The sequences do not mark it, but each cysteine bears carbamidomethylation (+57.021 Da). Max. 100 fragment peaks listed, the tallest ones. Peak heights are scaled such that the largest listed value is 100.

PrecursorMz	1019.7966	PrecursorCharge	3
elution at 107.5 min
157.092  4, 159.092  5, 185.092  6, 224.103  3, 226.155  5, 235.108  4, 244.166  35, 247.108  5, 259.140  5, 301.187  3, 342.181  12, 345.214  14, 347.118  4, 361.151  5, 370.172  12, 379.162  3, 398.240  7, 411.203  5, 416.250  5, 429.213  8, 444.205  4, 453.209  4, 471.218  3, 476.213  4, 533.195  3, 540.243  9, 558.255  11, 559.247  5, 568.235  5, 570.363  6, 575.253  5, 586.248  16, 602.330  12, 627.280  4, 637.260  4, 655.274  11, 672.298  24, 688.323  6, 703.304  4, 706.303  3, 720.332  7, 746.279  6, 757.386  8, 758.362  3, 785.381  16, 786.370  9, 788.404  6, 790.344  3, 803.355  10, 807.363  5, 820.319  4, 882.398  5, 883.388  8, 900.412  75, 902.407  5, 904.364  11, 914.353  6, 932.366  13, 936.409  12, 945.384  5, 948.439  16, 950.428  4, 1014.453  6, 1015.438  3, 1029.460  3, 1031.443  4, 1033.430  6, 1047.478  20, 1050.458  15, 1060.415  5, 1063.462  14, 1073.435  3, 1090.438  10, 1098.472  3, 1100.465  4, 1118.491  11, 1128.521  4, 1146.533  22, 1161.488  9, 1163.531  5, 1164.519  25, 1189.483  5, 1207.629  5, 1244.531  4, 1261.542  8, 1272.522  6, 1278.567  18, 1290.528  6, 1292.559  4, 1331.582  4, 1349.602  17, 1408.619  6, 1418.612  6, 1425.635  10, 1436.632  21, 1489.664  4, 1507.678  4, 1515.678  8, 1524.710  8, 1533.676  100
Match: YTNPPFSENIDFVPSGQTDCWWATPK - 0.99
Modified residues: only the fixed ones
Precursor error: +0.9 ppm
Intensity explained: 57%
Bond coverage: 21 of 25
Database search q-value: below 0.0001
Protein match: Uncharacterized protein (g.12591, A0A1B6EV38)
Order not fixed by the main ion series: Y1-N3, P5-F6, P25-K26
Peaks accounted for: imm(W) 159.092, PS internal 185.092, y2-H2O 226.155, FS internal 235.108, y2 244.166, b2-H2O 247.108, PPF internal 342.181, y3 345.214, CW internal 347.118, b3-H2O 361.151, PSGQ internal 370.172, b3 379.162, y4-H2O 398.240, y4 416.250, PPFS internal 429.213, WWA internal 444.205, PSGQT internal 471.218, b4 476.213, CWW internal 533.195, PPFSE internal 558.255, PSGQTD internal 586.248, y5 602.330, PPFSEN internal 672.298, b6-NH3 703.304, b6 720.332, y6 788.404, b7-NH3 790.344, b7 807.363, b8 936.409, y7 948.439, b9-NH3 1033.430, b9 1050.458, y8 1063.462, b10 1163.531, y9 1164.519, b11-NH3 1261.542, b11 1278.567, y10 1292.559, y11-H2O 1331.582, y11 1349.602, b12-NH3 1408.619, y12-H2O 1418.612, b12 1425.635, y12 1436.632, b13-NH3 1507.678, y13-H2O 1515.678, b13 1524.710, y13 1533.676

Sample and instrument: Sample details: organism: Cuerna striata; material: spermatostyles (pooled from several males); extract: SDS-PAGE gel slice, in-gel tryptic digest; fraction: gel slice 4. The digesting enzyme was trypsin. Run on Orbitrap Fusion Lumos.